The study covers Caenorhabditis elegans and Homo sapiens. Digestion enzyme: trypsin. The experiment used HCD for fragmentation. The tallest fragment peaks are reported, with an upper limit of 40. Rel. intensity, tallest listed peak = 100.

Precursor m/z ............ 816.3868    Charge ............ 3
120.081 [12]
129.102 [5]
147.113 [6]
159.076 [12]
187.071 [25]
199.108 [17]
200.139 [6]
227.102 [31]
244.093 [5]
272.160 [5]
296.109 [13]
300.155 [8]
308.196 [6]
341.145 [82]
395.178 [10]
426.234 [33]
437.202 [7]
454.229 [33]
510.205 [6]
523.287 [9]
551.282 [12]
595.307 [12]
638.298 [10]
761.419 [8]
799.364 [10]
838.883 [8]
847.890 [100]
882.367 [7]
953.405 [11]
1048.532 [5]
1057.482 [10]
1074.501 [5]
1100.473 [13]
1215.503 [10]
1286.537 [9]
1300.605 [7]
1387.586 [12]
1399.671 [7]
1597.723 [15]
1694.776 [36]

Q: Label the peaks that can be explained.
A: [(120.081, "F immonium"), (129.102, "y1-H2O"), (147.113, "y1"), (159.076, "a2"), (187.071, "b2"), (199.108, "internal PE-CO"), (227.102, "internal PE"), (244.093, "internal EN"), (272.160, "a3"), (296.109, "y2"), (300.155, "b3"), (308.196, "internal LPP"), (341.145, "internal PEN"), (395.178, "y3"), (454.229, "internal IPEN"), (510.205, "y4"), (551.282, "internal PENLP"), (595.307, "internal PPLTAD"), (638.298, "y5"), (799.364, "y14++"), (838.883, "y15-H2O++"), (847.890, "y15++"), (882.367, "y7"), (953.405, "y8"), (1074.501, "y19++"), (1100.473, "y9"), (1215.503, "y10"), (1286.537, "y11"), (1387.586, "y12"), (1597.723, "y14"), (1694.776, "y15")]

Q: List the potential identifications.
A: DAIPENLPPLTADFAEDKDVC[Methylthio]K (0.99)